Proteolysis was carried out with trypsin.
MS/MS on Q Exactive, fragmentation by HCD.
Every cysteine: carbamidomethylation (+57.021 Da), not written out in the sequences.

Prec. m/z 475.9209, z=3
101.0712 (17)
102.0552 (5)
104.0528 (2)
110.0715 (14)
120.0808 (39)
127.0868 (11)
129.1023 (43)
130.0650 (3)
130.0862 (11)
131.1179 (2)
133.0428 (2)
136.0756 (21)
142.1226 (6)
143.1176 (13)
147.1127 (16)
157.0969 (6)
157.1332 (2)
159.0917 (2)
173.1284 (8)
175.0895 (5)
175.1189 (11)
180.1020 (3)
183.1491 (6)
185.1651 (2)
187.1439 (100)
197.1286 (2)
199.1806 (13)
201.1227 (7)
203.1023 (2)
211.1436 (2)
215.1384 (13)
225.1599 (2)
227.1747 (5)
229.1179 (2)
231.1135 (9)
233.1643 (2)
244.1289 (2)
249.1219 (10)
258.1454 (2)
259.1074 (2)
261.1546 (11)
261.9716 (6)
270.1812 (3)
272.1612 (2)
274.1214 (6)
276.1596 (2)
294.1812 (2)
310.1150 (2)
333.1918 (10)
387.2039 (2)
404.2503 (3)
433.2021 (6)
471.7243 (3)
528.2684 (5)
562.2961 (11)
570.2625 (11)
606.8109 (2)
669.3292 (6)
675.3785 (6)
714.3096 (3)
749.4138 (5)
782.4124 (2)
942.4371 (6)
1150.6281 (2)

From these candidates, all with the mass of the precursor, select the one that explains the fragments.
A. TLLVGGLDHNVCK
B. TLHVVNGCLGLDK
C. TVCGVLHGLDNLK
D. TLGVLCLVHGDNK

It's D: TLGVLCLVHGDNK. Matched b and y ions per candidate: 4 for A, 2 for B, 2 for C and 11 for D.

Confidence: high
Identified fragments: 110.0715 is H immonium, 129.1023 is y1-H2O, 130.0862 is y1-NH3, 133.0428 is C(cam) immonium, 147.1127 is y1, 187.1439 is a2, 197.1286 is b2-H2O, 215.1384 is b2, 244.1289 is y2-NH3, 261.1546 is y2, 270.1812 is int(LGV), 272.1612 is b3, 310.1150 is int(HGD), 387.2039 is int(LCL), 433.2021 is y4, 471.7243 is y8++, 528.2684 is y9++, 570.2625 is y5, 669.3292 is y6, 782.4124 is y7, 942.4371 is y8